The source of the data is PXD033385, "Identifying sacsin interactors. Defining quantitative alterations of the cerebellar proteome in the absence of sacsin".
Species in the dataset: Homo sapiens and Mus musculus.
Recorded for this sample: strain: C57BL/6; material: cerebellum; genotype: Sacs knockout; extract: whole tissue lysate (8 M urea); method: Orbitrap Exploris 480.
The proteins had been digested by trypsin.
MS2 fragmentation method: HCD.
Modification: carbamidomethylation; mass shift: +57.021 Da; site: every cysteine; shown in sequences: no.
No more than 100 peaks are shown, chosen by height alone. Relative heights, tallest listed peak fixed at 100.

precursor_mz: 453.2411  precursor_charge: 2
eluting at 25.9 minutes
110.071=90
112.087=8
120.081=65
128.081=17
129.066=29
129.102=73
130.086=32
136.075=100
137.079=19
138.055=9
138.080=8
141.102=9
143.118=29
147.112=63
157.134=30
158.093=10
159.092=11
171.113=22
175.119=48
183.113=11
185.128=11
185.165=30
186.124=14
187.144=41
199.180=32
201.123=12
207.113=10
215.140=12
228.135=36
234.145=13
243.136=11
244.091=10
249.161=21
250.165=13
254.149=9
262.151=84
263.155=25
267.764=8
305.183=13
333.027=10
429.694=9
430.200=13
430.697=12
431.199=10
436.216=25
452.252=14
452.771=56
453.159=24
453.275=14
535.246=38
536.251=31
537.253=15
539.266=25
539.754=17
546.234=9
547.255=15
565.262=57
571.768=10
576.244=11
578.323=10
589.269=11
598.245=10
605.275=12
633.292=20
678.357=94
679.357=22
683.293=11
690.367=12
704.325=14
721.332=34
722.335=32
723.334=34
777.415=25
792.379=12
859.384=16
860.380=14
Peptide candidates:
- GAVIEMASK | confident, 99%
Modifications: none; Elemental formula: C38H68N10O13S; Mass error: -1.3 ppm; Cleavages seen: 7 of 8; Protein: Rho GTPase-activating protein 12 (Arhgap12, Q8C0D4); Position in protein: 518-526; Taxon: Mus musculus
Matched peaks:
y1 147.11
y2 234.15
y3 305.18
y4 436.22
y5 565.26
y6 678.36
y7 777.42
b2 129.07
b3 228.14
y1-H2O 129.10
y1-NH3 130.09
y5-H2O 547.26
y6 M+1 679.36